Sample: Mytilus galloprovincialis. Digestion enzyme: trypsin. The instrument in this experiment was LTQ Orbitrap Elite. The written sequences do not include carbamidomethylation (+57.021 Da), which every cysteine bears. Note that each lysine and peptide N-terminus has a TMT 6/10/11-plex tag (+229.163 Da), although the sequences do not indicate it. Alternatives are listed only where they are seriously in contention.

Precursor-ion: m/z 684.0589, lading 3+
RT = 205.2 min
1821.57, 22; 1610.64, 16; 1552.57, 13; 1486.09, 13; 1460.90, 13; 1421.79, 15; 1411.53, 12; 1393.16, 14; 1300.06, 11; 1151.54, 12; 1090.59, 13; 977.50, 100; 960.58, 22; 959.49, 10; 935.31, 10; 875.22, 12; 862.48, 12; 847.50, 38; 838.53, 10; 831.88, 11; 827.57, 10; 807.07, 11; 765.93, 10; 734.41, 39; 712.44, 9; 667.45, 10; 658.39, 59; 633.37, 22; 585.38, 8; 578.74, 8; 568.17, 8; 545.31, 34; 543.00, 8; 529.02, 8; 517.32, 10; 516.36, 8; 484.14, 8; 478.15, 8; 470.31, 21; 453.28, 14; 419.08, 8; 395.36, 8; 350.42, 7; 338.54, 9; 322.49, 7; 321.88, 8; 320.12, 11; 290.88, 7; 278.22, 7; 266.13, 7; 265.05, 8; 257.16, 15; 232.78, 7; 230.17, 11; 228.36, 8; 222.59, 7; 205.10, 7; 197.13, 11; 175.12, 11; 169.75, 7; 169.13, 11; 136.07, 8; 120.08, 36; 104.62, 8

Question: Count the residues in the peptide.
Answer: A total of 16 residues.

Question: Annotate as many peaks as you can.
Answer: y1 (175.12) | y4 (470.31) | y5 (633.37) | y6 (734.41) | y7 (847.50) | y8 (960.58) | b3 (545.31) | b4 (658.39) | b6 (862.48) | b7 (977.50) | b8 (1090.59) | y2-NH3 (257.16) | y4-NH3 (453.28) | b7-H2O (959.49) | a3 (517.32) | int PV-CO (169.13) | int PV (197.13) | int FG (205.10) | int FGD (320.12) | imm. F (120.08) | imm. Y (136.07) | cleaved tag (230.17)

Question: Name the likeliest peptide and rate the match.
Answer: VSELFGDLLITYPVVR
Estimated probability: 99%

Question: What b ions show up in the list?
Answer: b3, b4, b6, b7 and b8.

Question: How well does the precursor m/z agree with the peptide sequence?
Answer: The computed m/z is 684.0644; the error is therefore -8.0 ppm.

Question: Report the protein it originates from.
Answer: Carboxylic ester hydrolase (MGAL_10B024828, A0A8B6C6Q1), residues 422 to 437; number of other genes with the same peptide: 1.

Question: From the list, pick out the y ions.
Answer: y1, y4, y5, y6, y7 and y8.